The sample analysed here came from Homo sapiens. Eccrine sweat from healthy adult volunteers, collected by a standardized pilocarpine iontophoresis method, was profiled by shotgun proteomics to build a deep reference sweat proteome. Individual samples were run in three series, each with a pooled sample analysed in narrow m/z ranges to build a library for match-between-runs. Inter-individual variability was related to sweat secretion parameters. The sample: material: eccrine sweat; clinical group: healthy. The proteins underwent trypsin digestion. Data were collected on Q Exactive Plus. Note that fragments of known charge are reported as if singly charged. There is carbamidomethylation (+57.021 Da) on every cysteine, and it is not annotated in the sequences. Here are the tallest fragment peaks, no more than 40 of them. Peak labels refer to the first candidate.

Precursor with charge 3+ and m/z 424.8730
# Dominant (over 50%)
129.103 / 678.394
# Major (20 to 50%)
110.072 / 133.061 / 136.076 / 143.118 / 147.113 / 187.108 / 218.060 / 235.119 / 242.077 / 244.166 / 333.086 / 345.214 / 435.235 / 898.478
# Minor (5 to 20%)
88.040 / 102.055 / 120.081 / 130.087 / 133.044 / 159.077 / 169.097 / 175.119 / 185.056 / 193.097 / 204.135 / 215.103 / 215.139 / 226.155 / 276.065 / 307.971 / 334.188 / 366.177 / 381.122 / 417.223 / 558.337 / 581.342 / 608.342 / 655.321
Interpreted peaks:
y6 678.394
y1-H2O 129.103
y2 244.166
Imm-H 110.072
Imm-Y 136.076
PHVT internal 435.235
DCG internal 333.086
y1 147.113
y3 345.214
a2 187.108
y8 898.478
y5 581.342
Imm-C(cam) 133.044
y1-NH3 130.087
PHV internal 334.188
b2 215.103
CGY internal 381.122
y2-H2O 226.155
Imm-D 88.040
Match: VDCGYPHVTPK
Confidence in the match: 0.99
PTMs: only the fixed ones
Formula: C56H85N15O17S
Precursor mass error: +0.2 ppm
Matched intensity: 58%
Protein: Trefoil factor 3 (TFF3, Q07654)
Protein positions: 40-50
Taxon: Homo sapiens
Observed mass: 1271.597 Da
Stretches of unproven order: V1-D2, G4-Y5, H7-V8